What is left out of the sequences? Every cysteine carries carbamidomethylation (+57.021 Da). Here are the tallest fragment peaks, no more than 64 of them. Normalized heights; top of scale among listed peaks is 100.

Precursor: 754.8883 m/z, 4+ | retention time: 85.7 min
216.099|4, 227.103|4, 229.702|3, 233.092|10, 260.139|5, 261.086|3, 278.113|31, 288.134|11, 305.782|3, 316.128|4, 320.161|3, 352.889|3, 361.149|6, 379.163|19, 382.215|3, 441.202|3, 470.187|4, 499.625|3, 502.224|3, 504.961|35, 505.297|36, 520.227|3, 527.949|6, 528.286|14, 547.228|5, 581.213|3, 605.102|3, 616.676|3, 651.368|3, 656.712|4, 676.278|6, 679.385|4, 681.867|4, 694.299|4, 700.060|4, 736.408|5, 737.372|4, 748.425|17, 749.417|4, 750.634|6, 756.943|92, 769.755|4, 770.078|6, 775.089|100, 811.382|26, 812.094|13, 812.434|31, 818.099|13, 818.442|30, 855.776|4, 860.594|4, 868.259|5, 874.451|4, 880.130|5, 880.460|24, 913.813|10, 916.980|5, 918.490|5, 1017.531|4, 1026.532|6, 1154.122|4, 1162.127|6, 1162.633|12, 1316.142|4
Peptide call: YNTWEPEENILDPRLLIAFQNRER
Conf.: probable
Other candidates: none
Monoisotopic mass: 3015.5203 Da | Matched intensity: 61% | Cleavages seen: 6 of 23 | Source protein: E3 SUMO-protein ligase CBX4 (CBX4, O00257) | Species: Homo sapiens | Neutral mass: 3015.524 Da
Fragment assignments:
- int(NT), 216.099
- int(EP), 227.103
- int(TW-CO), 260.139
- b2-NH3, 261.086
- b2, 278.113
- int(TW), 288.134
- int(WE), 316.128
- b3-H2O, 361.149
- b3, 379.163
- int(PEEN), 470.187
- y12 3+, 504.961
- y12 3+ iso1, 505.297
- b4-H2O, 547.228
- y16 3+, 656.712
- b5-H2O, 676.278
- y12-NH3 2+, 748.425
- p-NH3 4+, 750.634
- y12 2+, 756.943
- y19 3+, 775.089
- y20 3+, 818.099
- y21 3+, 880.130
- y22 3+, 913.813
- y19 2+, 1162.127
- y19 2+ iso1, 1162.633

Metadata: Sample from Homo sapiens. The proteins had been digested by trypsin. Spectra were acquired by HCD fragmentation.